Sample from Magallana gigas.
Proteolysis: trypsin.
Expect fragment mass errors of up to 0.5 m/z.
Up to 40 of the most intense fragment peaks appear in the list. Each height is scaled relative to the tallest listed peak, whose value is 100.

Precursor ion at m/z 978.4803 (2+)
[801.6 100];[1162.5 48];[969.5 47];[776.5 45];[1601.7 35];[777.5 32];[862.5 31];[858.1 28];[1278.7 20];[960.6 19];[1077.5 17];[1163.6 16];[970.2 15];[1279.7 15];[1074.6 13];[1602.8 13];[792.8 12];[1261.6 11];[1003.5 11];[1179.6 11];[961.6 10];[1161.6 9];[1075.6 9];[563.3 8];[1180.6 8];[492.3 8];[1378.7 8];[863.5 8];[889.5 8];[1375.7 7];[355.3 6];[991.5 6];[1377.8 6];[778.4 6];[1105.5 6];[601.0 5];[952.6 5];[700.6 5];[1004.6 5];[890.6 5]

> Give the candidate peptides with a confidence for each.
{"QLLPENVGNEPAMAWMR": "99%"}

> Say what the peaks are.
- 492.3: y3
- 862.5: y7
- 991.5: y8
- 1105.5: y9
- 1162.5: y10
- 1261.6: y11
- 1601.7: y14
- 801.6: y14^2+
- 858.1: y15^2+
- 355.3: b3
- 776.5: b7-H2O
- 1077.5: b10-NH3
- 563.3: y4 or b5-H2O
- 969.5: precursor-H2O^2+
- 863.5: y7 13C
- 1163.6: y10 13C
- 1602.8: y14 13C

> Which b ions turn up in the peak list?
b3.

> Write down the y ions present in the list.
y3, y7, y8, y9, y10, y11, y14 and y15.

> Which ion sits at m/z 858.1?
The peak at m/z 858.1 is the ion y15^2+, which here means the last 15 residues (LPENVGNEPAMAWMR), charge 2+.

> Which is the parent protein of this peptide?
Amine oxidase (A0A8W8I186), residues 675 to 691; it is shared, with other genes numbering 5.